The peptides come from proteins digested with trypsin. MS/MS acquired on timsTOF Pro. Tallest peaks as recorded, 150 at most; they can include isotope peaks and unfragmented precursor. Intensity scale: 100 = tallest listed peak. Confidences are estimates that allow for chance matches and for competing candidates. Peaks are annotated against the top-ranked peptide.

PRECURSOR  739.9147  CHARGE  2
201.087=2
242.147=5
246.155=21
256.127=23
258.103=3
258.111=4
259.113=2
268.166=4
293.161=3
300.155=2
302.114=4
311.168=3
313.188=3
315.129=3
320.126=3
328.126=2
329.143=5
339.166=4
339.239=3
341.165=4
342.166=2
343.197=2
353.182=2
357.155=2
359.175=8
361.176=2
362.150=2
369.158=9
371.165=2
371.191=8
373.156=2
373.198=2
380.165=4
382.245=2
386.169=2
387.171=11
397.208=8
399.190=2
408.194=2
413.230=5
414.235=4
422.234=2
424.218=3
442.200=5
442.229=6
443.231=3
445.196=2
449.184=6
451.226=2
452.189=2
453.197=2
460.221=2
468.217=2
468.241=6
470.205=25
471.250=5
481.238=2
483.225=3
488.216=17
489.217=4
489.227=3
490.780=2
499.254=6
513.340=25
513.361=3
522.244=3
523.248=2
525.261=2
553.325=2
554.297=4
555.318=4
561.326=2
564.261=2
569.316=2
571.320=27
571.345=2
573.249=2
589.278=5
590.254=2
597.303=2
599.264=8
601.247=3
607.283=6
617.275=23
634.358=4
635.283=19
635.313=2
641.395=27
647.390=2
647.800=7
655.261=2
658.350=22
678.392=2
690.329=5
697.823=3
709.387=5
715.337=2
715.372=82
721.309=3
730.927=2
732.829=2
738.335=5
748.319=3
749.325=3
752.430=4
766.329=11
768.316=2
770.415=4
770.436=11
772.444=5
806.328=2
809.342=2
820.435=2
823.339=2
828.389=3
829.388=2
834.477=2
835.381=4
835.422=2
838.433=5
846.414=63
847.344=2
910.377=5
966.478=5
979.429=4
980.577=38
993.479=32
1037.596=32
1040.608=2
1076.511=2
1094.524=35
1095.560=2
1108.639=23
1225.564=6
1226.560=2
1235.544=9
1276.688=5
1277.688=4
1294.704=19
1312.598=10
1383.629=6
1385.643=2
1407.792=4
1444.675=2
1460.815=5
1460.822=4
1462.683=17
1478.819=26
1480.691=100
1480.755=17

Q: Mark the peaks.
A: b3 at 242.147, internal-GPL at 268.166, internal-LGE at 300.155, internal-GEAG at 315.129, a4 at 343.197, b4-H2O at 353.182, b4 at 371.191, internal-GPLE at 397.208, a5 at 414.235, b5-H2O at 424.218, b5 at 442.229, b5 M+1 at 443.231, b6-H2O at 481.238, b6 at 499.254, y5 at 513.340, y7 at 641.395, b8 at 709.387, y8-H2O at 752.430, y8 at 770.436, b9-H2O at 820.435, b9 at 838.433, b11 at 966.478, y10 at 980.577, y11 at 1037.596, y12 at 1108.639, y14-H2O at 1276.688, y14-H2O M+1 at 1277.688, y14 at 1294.704, y15 at 1407.792, precursor at 1478.819

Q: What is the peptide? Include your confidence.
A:
1. ALGEAGPLEGAPLGVK (prob. 0.99)

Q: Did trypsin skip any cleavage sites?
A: No, none.

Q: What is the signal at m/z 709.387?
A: m/z 709.387 is labelled b8, which refers to the first 8 residues (ALGEAGPL), charge 1+.